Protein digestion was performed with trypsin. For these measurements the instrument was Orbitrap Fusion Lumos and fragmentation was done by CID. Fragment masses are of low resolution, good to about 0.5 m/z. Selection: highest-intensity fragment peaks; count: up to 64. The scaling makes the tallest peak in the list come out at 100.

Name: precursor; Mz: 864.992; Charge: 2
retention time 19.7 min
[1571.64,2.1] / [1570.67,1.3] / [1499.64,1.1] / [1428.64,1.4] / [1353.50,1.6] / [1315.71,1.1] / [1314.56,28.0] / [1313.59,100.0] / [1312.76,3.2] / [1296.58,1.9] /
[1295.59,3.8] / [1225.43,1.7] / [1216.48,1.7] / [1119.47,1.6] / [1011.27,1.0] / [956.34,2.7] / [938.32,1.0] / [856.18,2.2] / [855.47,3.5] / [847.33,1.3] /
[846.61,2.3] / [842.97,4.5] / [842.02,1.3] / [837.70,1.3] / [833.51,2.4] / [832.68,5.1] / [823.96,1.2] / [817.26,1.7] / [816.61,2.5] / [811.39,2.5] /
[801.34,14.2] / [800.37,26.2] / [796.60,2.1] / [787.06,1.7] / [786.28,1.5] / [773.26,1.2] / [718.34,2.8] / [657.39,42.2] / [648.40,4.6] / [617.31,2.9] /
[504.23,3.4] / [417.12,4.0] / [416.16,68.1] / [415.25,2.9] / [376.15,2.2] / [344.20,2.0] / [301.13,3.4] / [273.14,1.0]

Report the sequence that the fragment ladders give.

Converting the precursor at m/z 864.992 (2+) to neutral mass gives 1727.969 Da.

Reading the y ions from the C-terminus, with water plus a proton (19.018) as the start:
y1 376.15: +357.13 = K(+229.16)
y2 504.23: +128.08 = Q
y3 617.31: +113.08 = L/I
y4 718.34: +101.03 = T
y5 855.47: +137.13 = H
y6 956.34: +100.87 = T
y? 1313.59: +357.25 = tentatively K(+229.16)
From the final y ion to the full peptide (MH+): 415.39 = possibly W, or A + D, or E + G, or S + V, after taking off the terminal +229.16

Take a proton (1.007) as the start and read the b series from the N-terminus:
b1 301.13: +300.12 = A with the terminal +229.16
b2 416.16: +115.03 = D
b? 773.26: +357.10 = tentatively K(+229.16)

These steps get as far as (tmt)-AD[357.10 Da]THTLQK(tmt), leaving the gaps open. I and L are not distinguished.

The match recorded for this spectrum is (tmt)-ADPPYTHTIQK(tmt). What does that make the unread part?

357.10: PPY, 357.169 by calculation
Calculated mass 1727.961 Da; observed 1727.969 Da.

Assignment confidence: 0.99
Fragment ions:
a1	273.14
b1	301.13
y1	376.15
b2	416.16
b2 isotope	417.12
y2	504.23
y3	617.31
y9-H2O++	648.40
y9++	657.39
y4	718.34
b5	773.26
y5	855.47
y6	956.34
y9-H2O	1295.59
y9	1313.59
y9 isotope	1314.56